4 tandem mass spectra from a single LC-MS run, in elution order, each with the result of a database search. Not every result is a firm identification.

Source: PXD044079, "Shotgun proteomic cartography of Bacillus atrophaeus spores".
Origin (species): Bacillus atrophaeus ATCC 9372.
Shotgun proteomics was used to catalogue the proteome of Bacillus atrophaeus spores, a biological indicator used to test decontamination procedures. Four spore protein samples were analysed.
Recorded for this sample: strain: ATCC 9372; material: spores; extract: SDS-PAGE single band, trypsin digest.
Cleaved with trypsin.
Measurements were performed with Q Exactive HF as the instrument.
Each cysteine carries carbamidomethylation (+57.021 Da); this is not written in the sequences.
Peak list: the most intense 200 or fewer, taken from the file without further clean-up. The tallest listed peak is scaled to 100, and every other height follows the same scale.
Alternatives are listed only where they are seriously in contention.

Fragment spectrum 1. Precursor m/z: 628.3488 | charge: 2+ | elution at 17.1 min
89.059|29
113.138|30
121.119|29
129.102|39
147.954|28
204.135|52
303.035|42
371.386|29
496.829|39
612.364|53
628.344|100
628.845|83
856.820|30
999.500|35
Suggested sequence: KKEEEPPTIGK
Est. probability: 0.90
Chemical formula: C55H94N14O19
Species: Bacillus atrophaeus
Residues whose order the peaks leave open: P6-I9, G10-K11
Peak assignments:
204.135: y2 +GK
612.364: y6
999.500: y9 +EEE
129.102: y1-H2O
628.344: prec²⁺
628.845: prec²⁺+i

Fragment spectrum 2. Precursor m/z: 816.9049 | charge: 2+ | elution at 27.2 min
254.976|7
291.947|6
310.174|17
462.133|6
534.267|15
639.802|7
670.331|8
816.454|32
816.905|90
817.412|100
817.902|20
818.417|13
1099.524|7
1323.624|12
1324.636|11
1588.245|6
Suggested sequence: VYRDPSKNEAYYK
Est. probability: 0.60
Could also be: other, 0.40
Peak assignments:
310.174: y2 +YK
1099.524: y9
534.267: b4
1323.624: b11
816.905: prec²⁺
817.412: prec²⁺+i
1324.636: b11+i

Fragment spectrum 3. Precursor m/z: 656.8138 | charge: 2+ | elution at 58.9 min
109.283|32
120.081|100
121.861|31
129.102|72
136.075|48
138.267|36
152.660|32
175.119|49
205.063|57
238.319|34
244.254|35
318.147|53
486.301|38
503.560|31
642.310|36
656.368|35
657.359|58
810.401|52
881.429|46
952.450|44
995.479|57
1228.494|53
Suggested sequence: M[+15.9949]GLNAAEQFTSK
Est. probability: 0.90
Chemical formula: C55H89N15O20S
Species: Bacillus atrophaeus
Residues whose order the peaks leave open: M1-G2, A6-K12
Peak assignments:
810.401: y7
881.429: y8 +A
995.479: y9 +N
205.063: b2 +M[+15.9949]G
318.147: b3 +L
129.102: y1-H2O
120.081: imm F

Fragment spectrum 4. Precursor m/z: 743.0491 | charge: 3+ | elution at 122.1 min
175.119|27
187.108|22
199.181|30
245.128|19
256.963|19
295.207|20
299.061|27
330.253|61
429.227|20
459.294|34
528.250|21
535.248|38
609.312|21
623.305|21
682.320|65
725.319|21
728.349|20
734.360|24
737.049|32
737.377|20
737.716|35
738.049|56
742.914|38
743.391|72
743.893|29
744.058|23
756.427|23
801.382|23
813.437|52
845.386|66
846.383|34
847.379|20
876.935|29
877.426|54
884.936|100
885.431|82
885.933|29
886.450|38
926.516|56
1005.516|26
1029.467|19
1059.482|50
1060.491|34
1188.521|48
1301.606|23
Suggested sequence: TQKGDILGLLEDVYFCLDK
Est. probability: 0.90
Chemical formula: C100H159N23O32S
Species: Bacillus atrophaeus
Residues whose order the peaks leave open: T1-L7, D12-V13, C16-K19
Peak assignments:
535.248: y4
682.320: y5 +F
845.386: y6 +Y
1059.482: y8 +DV
1188.521: y9 +E
1301.606: y10 +L
756.427: b7
813.437: b8 +G
926.516: b9 +L
737.049: prec-H2O³⁺
737.377: prec-H2O³⁺+i
737.716: prec-H2O³⁺+2i
738.049: prec-H2O³⁺+3i
846.383: y6+i
1060.491: y8+i